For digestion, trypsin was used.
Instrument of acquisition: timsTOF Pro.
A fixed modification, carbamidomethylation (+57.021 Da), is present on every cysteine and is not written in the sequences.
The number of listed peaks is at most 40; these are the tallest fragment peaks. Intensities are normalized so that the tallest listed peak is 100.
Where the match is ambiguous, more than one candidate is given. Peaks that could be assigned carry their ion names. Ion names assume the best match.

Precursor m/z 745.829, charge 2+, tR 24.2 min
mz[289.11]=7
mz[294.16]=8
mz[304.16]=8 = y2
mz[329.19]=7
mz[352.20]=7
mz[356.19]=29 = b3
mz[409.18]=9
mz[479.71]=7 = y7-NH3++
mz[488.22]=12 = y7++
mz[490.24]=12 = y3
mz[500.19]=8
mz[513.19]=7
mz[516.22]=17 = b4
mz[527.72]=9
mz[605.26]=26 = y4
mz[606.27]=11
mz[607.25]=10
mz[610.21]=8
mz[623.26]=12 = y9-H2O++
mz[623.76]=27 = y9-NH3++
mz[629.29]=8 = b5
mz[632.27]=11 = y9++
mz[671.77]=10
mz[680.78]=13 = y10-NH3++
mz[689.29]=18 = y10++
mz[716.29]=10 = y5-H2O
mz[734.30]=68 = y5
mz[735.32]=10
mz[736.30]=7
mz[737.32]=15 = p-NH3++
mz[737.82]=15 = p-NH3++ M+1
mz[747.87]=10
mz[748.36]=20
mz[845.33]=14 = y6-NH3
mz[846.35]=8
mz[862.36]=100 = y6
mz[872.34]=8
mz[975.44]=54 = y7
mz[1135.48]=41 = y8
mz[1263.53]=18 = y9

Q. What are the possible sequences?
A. {"INQCLQEDWER": "high"}

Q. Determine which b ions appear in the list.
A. b3, b4 and b5.

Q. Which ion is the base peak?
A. Identity of m/z 862.36: y6 - the last 6 residues (QEDWER), charge 1+.

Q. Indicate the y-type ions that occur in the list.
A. y2, y3, y4, y5, y6, y7, y8, y9 and y10.

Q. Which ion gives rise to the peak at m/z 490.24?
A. The peak at m/z 490.24 comes from y3, that is, the last 3 residues (WER), charge 1+.